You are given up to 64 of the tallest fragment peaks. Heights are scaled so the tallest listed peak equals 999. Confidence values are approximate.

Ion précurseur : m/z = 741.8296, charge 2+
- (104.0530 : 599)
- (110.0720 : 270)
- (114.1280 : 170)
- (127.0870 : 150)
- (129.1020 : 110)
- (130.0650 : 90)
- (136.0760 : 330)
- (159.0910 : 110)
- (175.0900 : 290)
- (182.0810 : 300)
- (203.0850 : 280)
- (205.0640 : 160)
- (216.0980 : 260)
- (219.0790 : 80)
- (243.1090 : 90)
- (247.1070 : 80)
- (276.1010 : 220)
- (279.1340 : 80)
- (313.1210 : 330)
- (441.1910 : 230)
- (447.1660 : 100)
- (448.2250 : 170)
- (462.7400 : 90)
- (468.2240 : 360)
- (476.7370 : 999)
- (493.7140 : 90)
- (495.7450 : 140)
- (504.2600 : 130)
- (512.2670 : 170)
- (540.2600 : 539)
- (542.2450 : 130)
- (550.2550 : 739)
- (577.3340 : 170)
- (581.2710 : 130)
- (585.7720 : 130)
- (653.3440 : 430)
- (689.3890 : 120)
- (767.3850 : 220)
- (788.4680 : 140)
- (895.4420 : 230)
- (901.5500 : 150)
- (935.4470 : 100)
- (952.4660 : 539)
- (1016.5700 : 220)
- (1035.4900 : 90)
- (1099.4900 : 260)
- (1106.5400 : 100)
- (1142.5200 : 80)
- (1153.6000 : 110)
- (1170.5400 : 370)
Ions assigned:
  182.0810 y1
  313.1210 y2
  203.0850 b2
  441.1910 b4
  540.2600 b5
  653.3440 b6
  767.3850 b7
  895.4420 b8
  448.2250 b8²⁺
  952.4660 b9
  476.7370 b9²⁺
  550.2550 b10²⁺
  1170.5400 b11
  585.7720 b11²⁺
  935.4470 b9-NH3
  468.2240 b9-NH3²⁺
  1106.5400 b11-CH4SO
  175.0900 a2
  512.2670 a5
  205.0640 int. GM(ox)
  219.0790 int. M(ox)A
  243.1090 int. NQ
  276.1010 int. GM(ox)A
  447.1660 int. NQGM(ox)
  104.0530 immonium M
  110.0720 immonium H
  136.0760 immonium Y
Candidate peptides:
1. AMTHVINQGM(ox)AMY | almost certain
Formula: C62H99N17O19S3 | Calculated mass: 1481.6465 Da | Specificity: one end was not made by the enzyme | Order taken from the database: A1-M2, T3-H4

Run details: The sample was taken from Mus musculus. Sample conditions: material: brain. Proteolytic enzyme: trypsin. Tandem mass spectra were obtained on Q Exactive.